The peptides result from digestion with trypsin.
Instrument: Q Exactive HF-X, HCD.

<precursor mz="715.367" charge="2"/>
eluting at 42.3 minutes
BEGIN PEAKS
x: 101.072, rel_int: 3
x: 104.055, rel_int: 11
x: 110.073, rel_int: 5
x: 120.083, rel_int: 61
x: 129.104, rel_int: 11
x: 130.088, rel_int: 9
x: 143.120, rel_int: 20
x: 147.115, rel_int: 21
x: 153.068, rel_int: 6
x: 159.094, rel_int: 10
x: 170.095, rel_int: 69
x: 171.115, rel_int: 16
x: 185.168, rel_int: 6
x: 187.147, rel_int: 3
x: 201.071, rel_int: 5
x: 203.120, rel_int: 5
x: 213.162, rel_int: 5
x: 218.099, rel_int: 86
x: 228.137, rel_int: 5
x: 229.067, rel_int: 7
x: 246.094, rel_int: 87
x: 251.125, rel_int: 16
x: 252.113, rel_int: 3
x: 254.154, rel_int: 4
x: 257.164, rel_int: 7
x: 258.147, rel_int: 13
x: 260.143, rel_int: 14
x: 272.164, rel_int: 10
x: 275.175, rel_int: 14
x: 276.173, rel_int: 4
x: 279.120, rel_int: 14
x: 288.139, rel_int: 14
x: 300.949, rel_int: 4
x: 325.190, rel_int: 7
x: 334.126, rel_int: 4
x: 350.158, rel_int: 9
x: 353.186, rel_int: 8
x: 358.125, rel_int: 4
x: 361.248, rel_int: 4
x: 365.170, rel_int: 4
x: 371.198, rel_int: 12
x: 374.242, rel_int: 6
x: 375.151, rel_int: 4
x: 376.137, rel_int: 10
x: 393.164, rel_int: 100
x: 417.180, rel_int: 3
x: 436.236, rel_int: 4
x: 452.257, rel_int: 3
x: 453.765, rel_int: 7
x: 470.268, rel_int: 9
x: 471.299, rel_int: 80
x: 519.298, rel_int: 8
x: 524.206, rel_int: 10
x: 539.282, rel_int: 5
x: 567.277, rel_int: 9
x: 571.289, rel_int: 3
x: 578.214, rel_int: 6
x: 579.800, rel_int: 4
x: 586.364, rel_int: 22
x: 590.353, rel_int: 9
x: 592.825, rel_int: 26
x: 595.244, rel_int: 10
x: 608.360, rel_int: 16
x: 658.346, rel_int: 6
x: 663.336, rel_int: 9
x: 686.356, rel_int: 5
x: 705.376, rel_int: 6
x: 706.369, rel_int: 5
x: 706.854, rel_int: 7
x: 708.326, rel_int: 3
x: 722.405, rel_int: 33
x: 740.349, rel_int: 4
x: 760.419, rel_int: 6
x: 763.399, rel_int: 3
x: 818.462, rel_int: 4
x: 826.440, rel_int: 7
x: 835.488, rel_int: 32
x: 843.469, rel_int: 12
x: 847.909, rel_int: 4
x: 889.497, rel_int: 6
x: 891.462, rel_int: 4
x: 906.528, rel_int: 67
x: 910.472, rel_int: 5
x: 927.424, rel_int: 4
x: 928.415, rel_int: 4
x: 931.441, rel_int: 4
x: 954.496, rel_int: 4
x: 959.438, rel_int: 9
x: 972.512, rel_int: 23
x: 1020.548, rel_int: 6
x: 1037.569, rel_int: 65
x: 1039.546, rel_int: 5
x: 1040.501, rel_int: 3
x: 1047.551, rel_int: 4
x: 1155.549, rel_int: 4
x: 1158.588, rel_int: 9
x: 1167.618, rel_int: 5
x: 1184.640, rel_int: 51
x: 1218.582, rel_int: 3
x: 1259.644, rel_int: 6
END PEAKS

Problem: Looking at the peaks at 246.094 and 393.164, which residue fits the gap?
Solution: gap=147.070; residue=phenylalanine (F); residue mass=147.068

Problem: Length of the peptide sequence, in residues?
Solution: Its length is 12 residues.

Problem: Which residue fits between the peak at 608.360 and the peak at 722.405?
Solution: That is a gap of 114.045, so it matches asparagine (N) (residue mass 114.043).

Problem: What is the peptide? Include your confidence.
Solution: NMFMAINHPVQK
Probability: 99%
Other contenders: none in contention

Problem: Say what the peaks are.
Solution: 101.072 Imm-Q; 104.055 Imm-M; 110.073 Imm-H; 120.083 Imm-F; 129.104 y1-18; 130.088 y1-17; 147.115 y1; 218.099 a2; 228.137 internal-IN; 229.067 b2-17; 246.094 b2; 251.125 internal-MF-28; 252.113 internal-NH; 257.164 y2-18; 258.147 y2-17; 275.175 y2; 279.120 internal-MF; 325.190 internal-PVQ; 350.158 internal-FMA; 365.170 a3; 374.242 y3; 375.151 b3-18; 376.137 b3-17; 393.164 b3; 436.236 internal-AINH; 453.765 y8^2; 471.299 y4; 524.206 b4; 578.214 b5-17; 592.825 y10^2; 595.244 b5; 608.360 y5; 658.346 y11^2; 705.376 y6-17; 706.369 parent-18^2; 706.854 parent-17^2; 708.326 b6; 722.405 y6; 818.462 y7-17; 835.488 y7; 889.497 y8-17; 906.528 y8; 931.441 a8; 959.438 b8; 1020.548 y9-17; 1037.569 y9; 1155.549 b10; 1167.618 y10-17; 1184.640 y10
Probable second peptide in the scan: AVTWEQEPQTLK, charge 2, m/z 715.38; its peaks: 171.115 b2; 272.164 b3; 361.248 y3; 586.364 y5; 843.469 y7; 972.512 y8; 1158.588 y9; 1259.644 y10